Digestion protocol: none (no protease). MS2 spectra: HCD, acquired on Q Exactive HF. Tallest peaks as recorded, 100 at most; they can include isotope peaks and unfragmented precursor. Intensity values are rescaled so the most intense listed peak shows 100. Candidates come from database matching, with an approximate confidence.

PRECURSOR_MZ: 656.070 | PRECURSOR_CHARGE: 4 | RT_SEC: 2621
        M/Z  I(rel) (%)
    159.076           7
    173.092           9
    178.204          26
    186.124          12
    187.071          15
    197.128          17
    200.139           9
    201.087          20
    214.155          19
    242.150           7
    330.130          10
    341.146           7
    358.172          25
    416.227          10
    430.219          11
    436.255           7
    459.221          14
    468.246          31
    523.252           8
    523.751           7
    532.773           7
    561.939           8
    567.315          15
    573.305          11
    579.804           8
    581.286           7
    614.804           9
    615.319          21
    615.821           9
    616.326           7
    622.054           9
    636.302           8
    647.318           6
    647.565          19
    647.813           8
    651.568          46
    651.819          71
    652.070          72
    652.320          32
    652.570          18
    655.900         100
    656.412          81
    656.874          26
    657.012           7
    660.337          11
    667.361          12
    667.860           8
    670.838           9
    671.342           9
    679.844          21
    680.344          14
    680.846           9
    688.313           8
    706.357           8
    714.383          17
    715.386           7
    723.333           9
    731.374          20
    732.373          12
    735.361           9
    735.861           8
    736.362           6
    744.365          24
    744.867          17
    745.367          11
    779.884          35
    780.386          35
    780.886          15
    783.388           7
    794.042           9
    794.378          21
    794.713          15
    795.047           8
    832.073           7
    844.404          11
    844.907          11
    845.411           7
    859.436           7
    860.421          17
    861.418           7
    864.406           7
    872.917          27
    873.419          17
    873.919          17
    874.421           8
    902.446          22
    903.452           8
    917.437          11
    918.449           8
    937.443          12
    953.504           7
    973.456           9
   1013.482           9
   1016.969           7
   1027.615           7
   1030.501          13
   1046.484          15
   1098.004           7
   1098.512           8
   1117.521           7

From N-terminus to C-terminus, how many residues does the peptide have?
Its length is 24 residues.

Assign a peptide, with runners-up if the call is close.
- QLGKYSAEGEAEEAKQGMFVKGYT, near certain

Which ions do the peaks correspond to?
internal SA at 159.076, internal AE-28 at 173.092, internal GK at 186.124, internal EG at 187.071, internal AK at 200.139, internal AE at 201.087, a(2) at 214.155, b(2) at 242.150, internal EAE at 330.130, b(8)-18^2+ at 430.219, b(9)-17^2+ at 459.221, y(4) at 468.246, b(10)-18^2+ at 523.252, b(10)-18^2+ iso1 at 523.751, y(5) at 567.315, b(5)-17 at 573.305, y(10)^2+ at 579.804, y(11)^2+ at 615.319, y(11)^2+ iso1 at 615.821, y(11)^2+ iso2 at 616.326, prec-18^4+ at 651.568, prec-17^4+ at 651.819, prec-17^4+ iso1 at 652.070, prec-17^4+ iso2 at 652.320, prec-17^4+ iso3 at 652.570, b(6)-17 at 660.337, y(12)-18^2+ at 670.838, y(12)-18^2+ iso1 at 671.342, y(12)^2+ at 679.844, y(12)^2+ iso1 at 680.344, y(12)^2+ iso2 at 680.846, y(6) at 714.383, y(6) iso1 at 715.386, b(14)-18^2+ at 723.333, b(7)-17 at 731.374, b(7)-17 iso1 at 732.373, y(13)-18^2+ at 735.361, y(13)-18^2+ iso1 at 735.861, y(13)-18^2+ iso2 at 736.362, y(13)^2+ at 744.365, y(13)^2+ iso1 at 744.867, y(13)^2+ iso2 at 745.367, y(14)^2+ at 779.884, y(14)^2+ iso1 at 780.386, y(14)^2+ iso2 at 780.886, y(22)^3+ at 794.042, y(22)^3+ iso1 at 794.378, y(22)^3+ iso2 at 794.713, y(22)^3+ iso3 at 795.047, y(15)^2+ at 844.404, y(15)^2+ iso1 at 844.907, y(15)^2+ iso2 at 845.411, b(8)-18 at 859.436, b(16)^2+ at 860.421, y(16)-17^2+ at 864.406, y(16)^2+ at 872.917, y(16)^2+ iso1 at 873.419, y(16)^2+ iso2 at 873.919, prec^3+ at 874.421, y(8) at 902.446, y(8) iso1 at 903.452, b(9)-17 at 917.437, y(17)^2+ at 937.443, y(9)-17 at 1013.482, y(9) at 1030.501, b(10)-17 at 1046.484, y(20)^2+ at 1098.004, y(20)^2+ iso1 at 1098.512, b(11)-17 at 1117.521

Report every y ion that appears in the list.
y4, y5, y6, y8, y9, y10, y11, y12, y13, y14, y15, y16, y17, y20 and y22.

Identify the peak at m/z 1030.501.
That's y(9) at m/z 1030.501, in other words the last 9 residues (QGMFVKGYT), charge 1+.

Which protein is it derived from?
Fructose-bisphosphate aldolase (PHYPA_023284, A0A2K1J1I1), residues 369 to 392; the same sequence is also encoded elsewhere (other genes: 1).